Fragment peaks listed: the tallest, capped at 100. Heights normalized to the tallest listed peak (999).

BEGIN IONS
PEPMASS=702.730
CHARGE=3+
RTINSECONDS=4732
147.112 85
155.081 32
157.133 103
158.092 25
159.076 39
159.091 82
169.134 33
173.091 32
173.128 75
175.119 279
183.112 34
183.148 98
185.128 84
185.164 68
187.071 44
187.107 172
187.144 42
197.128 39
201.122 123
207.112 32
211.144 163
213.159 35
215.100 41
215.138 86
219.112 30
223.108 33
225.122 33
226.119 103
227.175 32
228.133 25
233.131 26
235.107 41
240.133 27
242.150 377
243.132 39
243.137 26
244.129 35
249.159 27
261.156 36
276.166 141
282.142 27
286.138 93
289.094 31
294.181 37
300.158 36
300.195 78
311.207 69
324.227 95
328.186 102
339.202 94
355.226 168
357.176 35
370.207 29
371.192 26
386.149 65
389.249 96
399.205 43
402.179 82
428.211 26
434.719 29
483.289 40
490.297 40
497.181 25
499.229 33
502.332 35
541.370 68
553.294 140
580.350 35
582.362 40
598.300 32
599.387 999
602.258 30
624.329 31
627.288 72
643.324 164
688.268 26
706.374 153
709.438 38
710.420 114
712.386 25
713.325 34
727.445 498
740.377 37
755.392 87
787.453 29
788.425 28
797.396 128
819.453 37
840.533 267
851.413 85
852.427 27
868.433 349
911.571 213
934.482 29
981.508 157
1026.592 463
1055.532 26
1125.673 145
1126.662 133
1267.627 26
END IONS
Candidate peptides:
1. LQIQC(+57.02)PGAIVDAIQPLLTR: 0.99
Calculated mass: 2105.1667 Da; Cleavages seen: 16 of 18; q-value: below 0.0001; Species: Phaeodactylum tricornutum; Measured neutral mass: 2105.168 Da; Residues whose order the peaks leave open: L1-Q2, I3-Q4
Peaks accounted for: 155.081 = int. PG; 157.133 = int. AI-CO; 158.092 = y1-NH3; 159.076 = int. DA-CO; 175.119 = y1; 183.148 = int. PL-CO; 185.128 = int. AI; 185.164 = int. IV-CO; 187.071 = int. DA; 187.107 = int. VD-CO; 187.144 = int. LT-CO; 197.128 = int. LT-H2O; 211.144 = int. PL; 213.159 = int. IV; 215.100 = int. VD; 215.138 = int. LT; 225.122 = b2-NH3; 226.119 = int. QP; 227.175 = int. LL; 242.150 = b2; 276.166 = y2; 286.138 = int. VDA; 289.094 = int. QC(+57.02); 300.195 = y5(2+); 324.227 = int. PLL; 328.186 = int. IVD; 339.202 = int. IQP; 355.226 = y6-H2O(2+); 370.207 = int. QIQ; 386.149 = int. QC(+57.02)P; 389.249 = y3; 402.179 = int. IQC(+57.02); 428.211 = int. DAIQ; 483.289 = b4; 499.229 = int. IQC(+57.02)P; 502.332 = y4; 553.294 = int. PGAIVD; 582.362 = y5-NH3; 599.387 = y5; 643.324 = b5; 709.438 = y6-H2O; 710.420 = y6-NH3; 727.445 = y6; 740.377 = b6; 797.396 = b7; 840.533 = y7; 851.413 = b8-NH3; 868.433 = b8; 911.571 = y8; 981.508 = b9; 1026.592 = y9; 1125.673 = y10

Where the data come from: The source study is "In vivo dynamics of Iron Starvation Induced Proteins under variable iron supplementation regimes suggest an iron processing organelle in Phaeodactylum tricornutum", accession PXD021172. The specimen is from Phaeodactylum tricornutum. Conditions of this sample: material: cells. Cleavage enzyme: trypsin. MS/MS acquired on Q Exactive Plus.